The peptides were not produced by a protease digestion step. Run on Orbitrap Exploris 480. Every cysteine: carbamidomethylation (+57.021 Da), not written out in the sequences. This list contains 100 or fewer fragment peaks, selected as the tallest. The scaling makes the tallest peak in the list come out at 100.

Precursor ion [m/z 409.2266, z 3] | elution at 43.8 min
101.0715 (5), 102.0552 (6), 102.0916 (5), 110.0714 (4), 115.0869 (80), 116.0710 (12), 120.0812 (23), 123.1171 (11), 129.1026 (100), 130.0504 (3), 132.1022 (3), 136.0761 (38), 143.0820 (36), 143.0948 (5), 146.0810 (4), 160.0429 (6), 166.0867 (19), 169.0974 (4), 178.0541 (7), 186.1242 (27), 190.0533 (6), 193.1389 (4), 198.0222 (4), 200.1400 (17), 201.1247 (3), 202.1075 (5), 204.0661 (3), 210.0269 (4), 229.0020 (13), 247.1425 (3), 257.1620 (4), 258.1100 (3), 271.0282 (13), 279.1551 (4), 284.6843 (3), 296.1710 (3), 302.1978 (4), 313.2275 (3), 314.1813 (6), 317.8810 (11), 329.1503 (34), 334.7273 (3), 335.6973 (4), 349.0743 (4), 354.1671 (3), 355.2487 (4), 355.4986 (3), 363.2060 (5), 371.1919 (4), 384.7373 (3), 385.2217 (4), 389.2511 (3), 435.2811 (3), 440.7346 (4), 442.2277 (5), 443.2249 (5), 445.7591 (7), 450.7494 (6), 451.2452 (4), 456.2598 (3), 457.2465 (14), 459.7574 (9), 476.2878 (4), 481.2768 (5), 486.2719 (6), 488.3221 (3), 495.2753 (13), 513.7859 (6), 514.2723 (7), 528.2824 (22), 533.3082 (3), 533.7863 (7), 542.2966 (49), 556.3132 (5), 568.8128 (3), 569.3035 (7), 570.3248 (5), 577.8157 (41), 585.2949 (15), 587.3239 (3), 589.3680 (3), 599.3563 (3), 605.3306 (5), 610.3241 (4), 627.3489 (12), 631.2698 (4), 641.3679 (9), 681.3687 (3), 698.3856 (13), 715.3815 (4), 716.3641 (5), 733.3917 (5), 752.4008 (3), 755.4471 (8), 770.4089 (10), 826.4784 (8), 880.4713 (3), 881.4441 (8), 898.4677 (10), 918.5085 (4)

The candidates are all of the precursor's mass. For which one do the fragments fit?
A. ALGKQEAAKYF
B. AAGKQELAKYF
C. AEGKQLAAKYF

Choice B (AAGKQELAKYF). Ion types: b and y; matched: 8 for A, 14 for B and 9 for C.

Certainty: 0.99
Assigned peaks:
101.0715: imm Q
102.0552: imm E
115.0869: a2
120.0812: imm F
136.0761: imm Y
143.0820: b2
166.0867: y1
186.1242: internal-GK
200.1400: internal-AK
257.1620: internal-KQ
258.1100: internal-QE
314.1813: internal-GKQ
329.1503: y2
363.2060: internal-AKY
371.1919: internal-QEL
385.2217: internal-AGKQ
440.7346: y7-H2O^2+
442.2277: internal-QELA
443.2249: internal-GKQE
456.2598: b5
457.2465: y3
476.2878: internal-LAKY
513.7859: y8^2+
528.2824: y4
533.7863: y9-NH3^2+
542.2966: y9^2+
568.8128: y10-H2O^2+
569.3035: y10-NH3^2+
577.8157: y10^2+
585.2949: b6
641.3679: y5
698.3856: b7
752.4008: b8-NH3
770.4089: y6
881.4441: y7-NH3
898.4677: y7